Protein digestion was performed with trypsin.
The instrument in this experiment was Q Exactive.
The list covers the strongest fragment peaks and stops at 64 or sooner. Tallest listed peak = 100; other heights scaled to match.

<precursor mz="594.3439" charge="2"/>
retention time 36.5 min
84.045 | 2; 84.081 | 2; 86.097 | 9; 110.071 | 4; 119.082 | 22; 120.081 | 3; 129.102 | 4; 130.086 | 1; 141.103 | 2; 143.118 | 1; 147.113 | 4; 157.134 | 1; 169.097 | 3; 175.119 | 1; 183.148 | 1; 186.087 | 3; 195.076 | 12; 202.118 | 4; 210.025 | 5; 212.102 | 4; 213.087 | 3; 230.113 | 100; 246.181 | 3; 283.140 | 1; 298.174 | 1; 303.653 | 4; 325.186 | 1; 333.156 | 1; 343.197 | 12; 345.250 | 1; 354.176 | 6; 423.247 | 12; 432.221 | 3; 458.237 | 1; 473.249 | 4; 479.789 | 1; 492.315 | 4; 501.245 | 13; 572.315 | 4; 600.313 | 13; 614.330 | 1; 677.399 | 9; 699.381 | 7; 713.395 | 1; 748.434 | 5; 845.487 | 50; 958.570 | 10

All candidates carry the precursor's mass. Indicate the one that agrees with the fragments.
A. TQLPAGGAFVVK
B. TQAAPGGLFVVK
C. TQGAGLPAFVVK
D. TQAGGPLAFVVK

Candidate A, TQLPAGGAFVVK.

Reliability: almost certain
Matched peaks: b2 230.113 | y9 845.487 | PAGGAF internal 501.245 | b3 343.197 | y9^2+ 423.247 | y10 958.570 | imm. L/I 86.097 | y7 677.399 | PAGGA internal 354.176 | y8 748.434 | y1 147.113 | a2 202.118 | y4 492.315 | b2-H2O 212.102 | y1-H2O 129.102 | AGG internal 186.087 | b2-NH3 213.087 | imm. F 120.081 | PA internal 169.097 | y2 246.181 | PA-CO internal 141.103 | imm. K-NH3 84.081 | imm. Q-NH3 84.045 | PAGG internal 283.140 | y1-NH3 130.086 | y10^2+ 479.789 | b3-H2O 325.186 | y3 345.250 | GGAF internal 333.156